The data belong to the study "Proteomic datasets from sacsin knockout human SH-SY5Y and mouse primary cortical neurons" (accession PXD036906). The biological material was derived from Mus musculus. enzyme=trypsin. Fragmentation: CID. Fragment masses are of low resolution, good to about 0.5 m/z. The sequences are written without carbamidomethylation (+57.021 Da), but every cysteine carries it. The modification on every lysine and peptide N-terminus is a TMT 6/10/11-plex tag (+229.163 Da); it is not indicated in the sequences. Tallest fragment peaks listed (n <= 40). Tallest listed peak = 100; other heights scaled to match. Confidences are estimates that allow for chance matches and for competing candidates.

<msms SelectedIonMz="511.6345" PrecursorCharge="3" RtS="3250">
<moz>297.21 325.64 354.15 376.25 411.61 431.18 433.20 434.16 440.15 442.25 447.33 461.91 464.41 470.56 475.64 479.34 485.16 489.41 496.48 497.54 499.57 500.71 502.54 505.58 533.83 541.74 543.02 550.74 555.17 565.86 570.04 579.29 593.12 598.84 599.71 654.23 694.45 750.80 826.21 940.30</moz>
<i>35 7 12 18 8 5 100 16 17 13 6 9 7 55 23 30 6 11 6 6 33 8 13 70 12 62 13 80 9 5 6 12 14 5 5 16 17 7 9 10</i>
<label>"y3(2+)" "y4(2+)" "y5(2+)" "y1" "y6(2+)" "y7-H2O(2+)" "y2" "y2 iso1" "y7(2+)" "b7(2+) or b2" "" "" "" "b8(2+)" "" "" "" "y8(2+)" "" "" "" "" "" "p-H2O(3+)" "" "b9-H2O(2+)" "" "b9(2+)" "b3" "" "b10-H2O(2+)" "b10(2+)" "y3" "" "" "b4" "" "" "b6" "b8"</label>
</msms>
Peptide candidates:
1) IVIVGDGGCGK - 99%
Modified residues: only the fixed ones
Elemental formula: C61[13C]8H119N15[15N]2O19S
Calculated monoisotopic mass: 1531.8798 Da
Precursor error: +1.2 ppm
Species: Mus musculus
Observed mass: 1531.882 Da
Order not fixed by the main ion series: I1-I3